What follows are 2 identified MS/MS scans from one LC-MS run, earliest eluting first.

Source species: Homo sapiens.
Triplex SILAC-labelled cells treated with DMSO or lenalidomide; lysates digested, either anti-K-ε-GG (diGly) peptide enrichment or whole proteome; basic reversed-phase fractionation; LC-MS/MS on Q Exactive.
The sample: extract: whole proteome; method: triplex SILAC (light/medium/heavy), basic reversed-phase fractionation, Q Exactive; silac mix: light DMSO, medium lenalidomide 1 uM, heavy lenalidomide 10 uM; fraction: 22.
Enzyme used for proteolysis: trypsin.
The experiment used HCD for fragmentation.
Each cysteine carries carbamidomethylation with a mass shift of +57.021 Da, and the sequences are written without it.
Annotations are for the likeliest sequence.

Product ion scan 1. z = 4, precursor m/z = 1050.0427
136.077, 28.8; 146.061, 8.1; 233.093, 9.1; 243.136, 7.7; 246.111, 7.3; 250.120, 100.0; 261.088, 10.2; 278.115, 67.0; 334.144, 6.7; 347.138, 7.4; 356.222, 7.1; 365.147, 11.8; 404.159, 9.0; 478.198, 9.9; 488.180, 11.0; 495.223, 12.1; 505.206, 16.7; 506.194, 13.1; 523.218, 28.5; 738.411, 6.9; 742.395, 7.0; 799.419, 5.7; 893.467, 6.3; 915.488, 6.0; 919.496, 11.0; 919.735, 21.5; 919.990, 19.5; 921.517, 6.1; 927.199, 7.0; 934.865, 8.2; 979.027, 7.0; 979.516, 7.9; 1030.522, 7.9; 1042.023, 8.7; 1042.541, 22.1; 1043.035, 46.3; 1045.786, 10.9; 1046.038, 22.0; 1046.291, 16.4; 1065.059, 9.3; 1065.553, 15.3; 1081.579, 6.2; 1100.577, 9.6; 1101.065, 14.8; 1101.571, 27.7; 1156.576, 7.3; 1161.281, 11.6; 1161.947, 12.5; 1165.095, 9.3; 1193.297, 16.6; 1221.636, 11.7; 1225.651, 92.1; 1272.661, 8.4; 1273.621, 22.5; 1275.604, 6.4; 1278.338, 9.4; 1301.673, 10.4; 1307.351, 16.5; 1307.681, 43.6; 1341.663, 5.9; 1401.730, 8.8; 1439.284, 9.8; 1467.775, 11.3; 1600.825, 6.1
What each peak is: y7 = 893.467, y8 +H = 1030.522, y9 +A = 1101.571, y11 +GD = 1273.621, y17++ = 979.027, y19++ +GD = 1065.059, y20++ +A = 1100.577, y33+++ = 1193.297, y34+++ +P = 1225.651, y36+++ +GT = 1278.338, y37+++ +S = 1307.351, b2 +NY = 278.115, b3 +S = 365.147, b5 +GT = 523.218, y16-H2O++ = 919.496, y16-NH3++ = 919.990, b2-NH3 = 261.088, b3-H2O = 347.138, b4-H2O = 404.159, b5-H2O = 505.206, b5-NH3 = 506.194, a2 = 250.120, a5 = 495.223, precursor-NH3++++ = 1045.786, internal EL = 243.136, internal SGT = 246.111, internal ELL = 356.222, imm. Y = 136.077, precursor-NH3++++ isotope = 1046.038, precursor-NH3++++ 2nd isotope = 1046.291, y19++ isotope = 1065.553, y37+++ isotope = 1307.681
Best candidate: NYSGTPPPALHEGPPLQLQAGDTVELLKGDAHSLFWQGR 90%
Modifications: none | Calculated mass: 4196.1079 Da | Error: +8.0 ppm

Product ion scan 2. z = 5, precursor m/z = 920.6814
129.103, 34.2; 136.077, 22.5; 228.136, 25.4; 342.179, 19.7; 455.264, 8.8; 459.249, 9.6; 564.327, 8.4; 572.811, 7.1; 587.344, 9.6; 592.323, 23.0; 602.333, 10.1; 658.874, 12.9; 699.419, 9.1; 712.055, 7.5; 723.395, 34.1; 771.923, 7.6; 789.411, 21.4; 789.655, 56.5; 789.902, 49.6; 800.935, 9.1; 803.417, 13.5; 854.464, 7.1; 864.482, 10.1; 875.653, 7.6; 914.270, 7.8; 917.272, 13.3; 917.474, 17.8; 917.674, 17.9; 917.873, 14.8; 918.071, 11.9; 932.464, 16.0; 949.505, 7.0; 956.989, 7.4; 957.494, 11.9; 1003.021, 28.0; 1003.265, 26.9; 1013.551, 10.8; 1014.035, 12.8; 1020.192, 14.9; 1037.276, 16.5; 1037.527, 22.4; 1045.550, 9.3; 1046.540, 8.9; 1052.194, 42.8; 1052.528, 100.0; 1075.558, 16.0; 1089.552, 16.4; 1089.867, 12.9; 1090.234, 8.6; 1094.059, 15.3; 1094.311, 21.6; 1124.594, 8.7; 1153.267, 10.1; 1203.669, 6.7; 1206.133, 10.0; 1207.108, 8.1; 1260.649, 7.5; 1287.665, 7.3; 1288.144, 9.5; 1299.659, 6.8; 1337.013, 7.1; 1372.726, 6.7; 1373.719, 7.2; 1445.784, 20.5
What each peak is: y3 +HFR = 459.249, y4 +K = 587.344, y6 +TD = 803.417, y7 +E = 932.464, y8 +L = 1045.550, y9++ +V = 572.811, y11 +ID = 1372.726, y14++ +KQV = 864.482, y18++ = 1124.594, y19++ +Y = 1206.133, y20++ +Y = 1287.665, y26+++ = 1052.194, b2 +VQ = 228.136, b3 +N = 342.179, b4 +I = 455.264, b5 +H = 592.323, b10 = 1075.558, b11 +K = 1203.669, b11++ = 602.333, b12++ +I = 658.874, b13 +E = 1445.784, b13++ = 723.395, b14++ +P = 771.923, b18++ = 956.989, b19++ +L = 1013.551, a5 = 564.327, precursor-NH3^5 = 917.272, imm. Y = 136.077, precursor-NH3^5 isotope = 917.474, precursor-NH3^5 2nd isotope = 917.674, precursor-NH3^5 3rd isotope = 917.873, b18++ isotope = 957.494, y26+++ isotope = 1052.528, y11 isotope = 1373.719
Best candidate: VQNIHPVESAKIEPPDTGLYYDEYLKQVIDVLETDKHFR 99%
Modifications: none | Calculated mass: 4598.3333 Da | Error: +8.1 ppm